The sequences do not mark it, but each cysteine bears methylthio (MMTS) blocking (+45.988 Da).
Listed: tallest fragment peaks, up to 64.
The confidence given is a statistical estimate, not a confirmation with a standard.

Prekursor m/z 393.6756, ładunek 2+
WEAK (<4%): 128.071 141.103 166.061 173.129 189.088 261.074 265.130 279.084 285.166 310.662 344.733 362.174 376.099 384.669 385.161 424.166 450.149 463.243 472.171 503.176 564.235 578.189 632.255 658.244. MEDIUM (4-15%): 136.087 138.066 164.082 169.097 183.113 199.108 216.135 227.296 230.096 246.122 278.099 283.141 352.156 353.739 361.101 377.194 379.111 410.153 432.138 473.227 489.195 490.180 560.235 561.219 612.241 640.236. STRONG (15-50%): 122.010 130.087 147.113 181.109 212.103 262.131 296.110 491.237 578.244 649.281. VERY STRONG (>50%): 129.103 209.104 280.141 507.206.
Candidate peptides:
  HAAPNCK (prob. 90%)
Calculated mass: 785.3313 Da; Intensity explained: 82%; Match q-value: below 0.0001; Precursor neutral mass: 785.337 Da
Identified fragments: 129.103 y1-H2O, 130.087 y1-NH3, 141.103 internal AP-CO, 147.113 y1, 169.097 internal AP, 181.109 a2, 209.104 b2, 212.103 internal PN, 246.122 b5^2+, 262.131 b3-H2O, 278.099 y2-H2O, 279.084 y2-NH3, 280.141 b3, 283.141 internal APN, 296.110 y2, 361.101 internal PNC, 377.194 b4, 384.669 precursor-H2O^2+, 385.161 precursor-NH3^2+, 410.153 y3, 432.138 internal APNC, 463.243 a5, 473.227 b5-H2O, 489.195 y4-H2O, 490.180 y4-NH3, 491.237 b5, 507.206 y4, 561.219 y5-NH3, 578.244 y5, 612.241 a6, 632.255 y6-NH3, 640.236 b6, 649.281 y6

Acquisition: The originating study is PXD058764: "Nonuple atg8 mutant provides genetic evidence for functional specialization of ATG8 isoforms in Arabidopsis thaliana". The material is from Arabidopsis thaliana. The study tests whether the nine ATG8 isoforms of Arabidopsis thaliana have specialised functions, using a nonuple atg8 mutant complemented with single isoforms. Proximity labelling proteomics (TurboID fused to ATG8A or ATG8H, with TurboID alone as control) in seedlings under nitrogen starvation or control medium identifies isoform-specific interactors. Conditions of this sample: strain: Col-0; material: seedlings, 7-day-old; extract: streptavidin pull-down of biotinylated proteins, on-bead trypsin digest. The digesting enzyme was trypsin. Spectra from Orbitrap Exploris 480, fragmentation method HCD.